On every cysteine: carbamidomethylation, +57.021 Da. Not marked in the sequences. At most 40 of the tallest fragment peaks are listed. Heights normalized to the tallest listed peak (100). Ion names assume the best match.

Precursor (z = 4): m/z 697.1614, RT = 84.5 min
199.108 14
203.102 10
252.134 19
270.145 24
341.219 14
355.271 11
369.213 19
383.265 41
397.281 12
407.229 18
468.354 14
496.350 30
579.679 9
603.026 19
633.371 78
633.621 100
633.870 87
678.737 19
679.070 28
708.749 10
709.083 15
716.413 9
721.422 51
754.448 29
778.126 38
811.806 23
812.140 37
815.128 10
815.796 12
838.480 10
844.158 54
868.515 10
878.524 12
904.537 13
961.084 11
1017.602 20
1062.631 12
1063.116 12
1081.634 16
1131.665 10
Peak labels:
y3 +PYK	407.23
y17++	868.52
y18+++ +A	603.03
y20++ +NL	1017.60
y20+++	678.74
y21++ +Q	1081.63
y21+++	721.42
y22+++ +V	754.45
y23+++ +A	778.13
y24+++ +T	811.81
y25+++ +P	844.16
y25++++	633.37
int(PTA-H2O)	252.13
int(PTA)	270.15
int(VPTA)	369.21
y25++++ isotope	633.62
y25++++ 2nd isotope	633.87
y20+++ isotope	679.07
y24+++ isotope	812.14
Plausible peptides:
1) VGVPTAVQNLAPR(+28.03)AAVAAAAPR(+28.03)AVAPYK (very low)

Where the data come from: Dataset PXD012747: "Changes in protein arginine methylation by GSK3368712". Organism of origin: Homo sapiens. The protein sample was treated with trypsin for digestion. MS/MS fragmentation: HCD.